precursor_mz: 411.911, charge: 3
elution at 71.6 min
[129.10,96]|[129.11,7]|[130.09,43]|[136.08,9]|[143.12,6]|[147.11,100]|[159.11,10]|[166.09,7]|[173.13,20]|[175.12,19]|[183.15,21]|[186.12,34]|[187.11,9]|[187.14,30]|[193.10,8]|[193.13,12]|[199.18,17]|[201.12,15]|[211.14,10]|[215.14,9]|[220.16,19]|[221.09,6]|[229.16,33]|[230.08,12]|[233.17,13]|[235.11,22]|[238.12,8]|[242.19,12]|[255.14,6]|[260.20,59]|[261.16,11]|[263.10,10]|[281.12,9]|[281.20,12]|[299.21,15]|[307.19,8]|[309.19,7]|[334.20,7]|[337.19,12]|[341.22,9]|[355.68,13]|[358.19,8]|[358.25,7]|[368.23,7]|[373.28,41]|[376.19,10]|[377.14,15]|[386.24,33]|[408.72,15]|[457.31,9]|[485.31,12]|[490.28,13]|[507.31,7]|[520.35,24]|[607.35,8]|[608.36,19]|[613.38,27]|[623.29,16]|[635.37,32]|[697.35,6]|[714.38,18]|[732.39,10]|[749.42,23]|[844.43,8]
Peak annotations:
147.11  y1
260.20  y2
373.28  y3
187.14  y3(2+)
520.35  y4
635.37  y5
749.42  y6
186.12  b2
299.21  b3
386.24  b4
485.31  b5
714.38  b7
129.10  y1-H2O
130.09  y1-NH3
242.19  y2-H2O
732.39  y6-NH3
281.20  b3-H2O
368.23  b4-H2O
697.35  b7-NH3
844.43  b8-NH3
358.25  a4
457.31  a5
159.11  internal-SV-CO
173.13  internal-IS-CO
187.11  internal-SV
201.12  internal-IS
230.08  internal-ND
233.17  internal-FI-CO
235.11  internal-DF-CO
261.16  internal-FI
263.10  internal-DF
376.19  internal-DFI
377.14  internal-NDF
Peptide call: GKISVNDFIIK
Posterior probability: 99%
Mods: none; Bond coverage: 9 of 10; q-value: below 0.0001; From protein: Acetyltransferase component of pyruvate dehydrogenase complex (Dlat, G3H2H5); Residues: 471-481

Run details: Species: Cricetulus griseus. Conditions of this sample: strain: CHO-K1 (monoclonal antibody producing); material: cells; medium: SFM-II; treatment: 37 °C (no shift). Digestion enzyme: trypsin. Fragmentation by HCD; spectra measured on Orbitrap Eclipse.